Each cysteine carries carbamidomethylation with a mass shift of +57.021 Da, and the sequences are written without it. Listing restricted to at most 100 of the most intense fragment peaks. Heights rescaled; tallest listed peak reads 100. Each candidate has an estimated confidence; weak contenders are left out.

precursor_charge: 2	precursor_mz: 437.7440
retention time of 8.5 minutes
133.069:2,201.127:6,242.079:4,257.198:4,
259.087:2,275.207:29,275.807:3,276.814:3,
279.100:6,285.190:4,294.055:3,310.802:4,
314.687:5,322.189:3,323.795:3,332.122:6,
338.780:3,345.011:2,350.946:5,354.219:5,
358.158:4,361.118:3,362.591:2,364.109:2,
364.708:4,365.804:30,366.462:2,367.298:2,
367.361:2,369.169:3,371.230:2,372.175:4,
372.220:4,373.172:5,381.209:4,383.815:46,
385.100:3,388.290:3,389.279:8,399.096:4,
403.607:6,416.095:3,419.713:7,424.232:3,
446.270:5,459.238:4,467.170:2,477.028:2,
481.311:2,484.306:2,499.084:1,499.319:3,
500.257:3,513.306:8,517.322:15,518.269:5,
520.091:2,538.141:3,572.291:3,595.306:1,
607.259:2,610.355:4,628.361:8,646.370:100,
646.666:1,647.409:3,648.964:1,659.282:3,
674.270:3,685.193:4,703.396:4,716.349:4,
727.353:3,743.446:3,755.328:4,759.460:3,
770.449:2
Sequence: DLEEIKK
ID confidence: 60%
Could also be: DIEELKK (prob. 35%)
Mass alone cannot separate the I and L versions.
Observed mass: 873.473 Da
Labelled peaks under the best match:
275.207 y(2) +KK
388.290 y(3) +I
646.370 y(5) +EE
759.460 y(6) +L
358.158 b(3) +DLE
257.198 y(2)-H2O
499.319 y(4)-H2O
628.361 y(5)-H2O
314.687 y(5)-H2O(2+)
371.230 y(6)-H2O(2+)
201.127 a(2)
372.175 int. LEE

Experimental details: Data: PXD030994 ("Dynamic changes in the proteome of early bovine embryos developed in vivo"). Species sampled: Bos taurus. Conditions of this sample: strain: Holstein (donor dams); material: pooled embryos; setting: developed in vivo; time: blastocyst. Enzyme used for proteolysis: trypsin. Instrument used: timsTOF Pro.